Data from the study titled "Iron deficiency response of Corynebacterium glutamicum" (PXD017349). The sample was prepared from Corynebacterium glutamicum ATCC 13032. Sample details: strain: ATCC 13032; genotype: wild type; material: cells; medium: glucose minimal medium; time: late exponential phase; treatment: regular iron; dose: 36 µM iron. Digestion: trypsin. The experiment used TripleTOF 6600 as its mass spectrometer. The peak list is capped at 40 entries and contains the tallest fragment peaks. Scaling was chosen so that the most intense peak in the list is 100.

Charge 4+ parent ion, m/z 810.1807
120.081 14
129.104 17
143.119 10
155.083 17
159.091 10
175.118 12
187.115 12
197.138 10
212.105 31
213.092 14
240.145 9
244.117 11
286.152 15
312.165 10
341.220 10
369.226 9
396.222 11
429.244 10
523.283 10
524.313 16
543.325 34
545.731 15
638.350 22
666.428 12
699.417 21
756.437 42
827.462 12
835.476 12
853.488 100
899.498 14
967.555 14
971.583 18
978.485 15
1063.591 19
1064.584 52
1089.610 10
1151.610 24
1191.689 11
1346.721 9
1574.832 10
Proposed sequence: KDGKLLGDVHPDVWEVAGAVSPNPGGVGPLTR (0.90)
Mods: none
Elemental formula: C144H229N41O44
Monoisotopic mass: 3236.6942 Da
Precursor error: -0.2 ppm
Explained intensity: 53%
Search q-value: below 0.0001
Protein match: Bifunctional protein FolD (folD, Q8NSM0)
Protein positions: 236-267
Taxon: Corynebacterium glutamicum
Neutral mass: 3236.694 Da
Annotation:
155.083,internal PG
159.091,immonium W
175.118,y1
429.244,b4
524.313,b5-H2O
543.325,y5
699.417,y7
756.437,y8
827.462,b8
835.476,y9-H2O
853.488,y9
1063.591,b10
1064.584,y11
1151.610,y12